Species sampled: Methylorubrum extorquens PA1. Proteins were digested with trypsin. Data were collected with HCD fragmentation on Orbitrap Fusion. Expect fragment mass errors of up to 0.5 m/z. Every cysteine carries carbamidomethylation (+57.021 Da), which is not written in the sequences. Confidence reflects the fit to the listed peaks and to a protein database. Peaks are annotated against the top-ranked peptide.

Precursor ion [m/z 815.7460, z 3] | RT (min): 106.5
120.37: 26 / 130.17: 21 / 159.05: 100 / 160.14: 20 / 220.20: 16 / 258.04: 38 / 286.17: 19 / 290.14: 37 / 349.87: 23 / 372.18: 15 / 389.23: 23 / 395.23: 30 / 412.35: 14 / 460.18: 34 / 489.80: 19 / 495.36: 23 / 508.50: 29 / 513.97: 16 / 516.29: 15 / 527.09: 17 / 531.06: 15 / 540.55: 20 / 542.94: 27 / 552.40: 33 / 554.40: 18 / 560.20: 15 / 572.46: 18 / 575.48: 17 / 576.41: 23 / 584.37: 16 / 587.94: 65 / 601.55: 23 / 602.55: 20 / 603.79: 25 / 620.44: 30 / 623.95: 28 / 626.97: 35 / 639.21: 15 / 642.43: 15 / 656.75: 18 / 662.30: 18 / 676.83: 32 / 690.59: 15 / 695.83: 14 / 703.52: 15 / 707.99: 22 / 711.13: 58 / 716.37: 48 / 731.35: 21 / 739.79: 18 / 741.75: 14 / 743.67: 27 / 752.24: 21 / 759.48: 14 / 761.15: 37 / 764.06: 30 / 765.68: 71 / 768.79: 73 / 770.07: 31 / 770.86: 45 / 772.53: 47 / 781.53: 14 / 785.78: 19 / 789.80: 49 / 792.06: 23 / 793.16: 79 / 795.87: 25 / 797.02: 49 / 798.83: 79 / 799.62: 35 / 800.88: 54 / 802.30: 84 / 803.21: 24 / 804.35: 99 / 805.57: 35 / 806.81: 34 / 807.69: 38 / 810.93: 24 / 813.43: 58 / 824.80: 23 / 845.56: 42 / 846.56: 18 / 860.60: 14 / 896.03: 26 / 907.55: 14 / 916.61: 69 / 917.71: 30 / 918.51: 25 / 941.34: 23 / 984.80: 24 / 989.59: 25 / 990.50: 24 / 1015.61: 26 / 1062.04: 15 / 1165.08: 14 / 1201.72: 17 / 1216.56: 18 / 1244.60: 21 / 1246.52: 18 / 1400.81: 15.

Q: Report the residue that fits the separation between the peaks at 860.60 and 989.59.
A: That is a gap of 128.99, so it matches glutamate (E) (residue mass 129.04).

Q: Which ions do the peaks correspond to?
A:
290.14  y2 +DR
389.23  y3 +V
460.18  y4 +A
716.37  y6 +QQ
845.56  y7 +E
916.61  y8 +A
1015.61  y9 +V
508.50  y9 2+
1201.72  y10 +W
395.23  b7 2+
860.60  b8 +A
989.59  b9 +E
495.36  b9 2+
1244.60  b12 +LAA
765.68  b14 2+ +WV
800.88  b15 2+ +A
372.18  y3-NH3
792.06  b15-H2O 2+
159.05  W immonium
846.56  y7 M+1
917.71  y8 M+1

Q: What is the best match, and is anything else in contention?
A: RDFAEGLAELAAWVAEQQAVDR [99%]

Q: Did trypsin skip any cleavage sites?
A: 1, namely after R1.

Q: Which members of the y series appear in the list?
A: y2, y3, y4, y6, y7, y8, y9 and y10.

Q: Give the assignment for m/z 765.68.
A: The ion at m/z 765.68 is b14 2+, corresponding to the first 14 residues (RDFAEGLAELAAWV), charge 2+.

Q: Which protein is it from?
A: Nucleoside-diphosphate-sugar epimerase (BK022_22395, A0A1S1P1E0), residues 334 to 355; it is shared, with other genes numbering 2.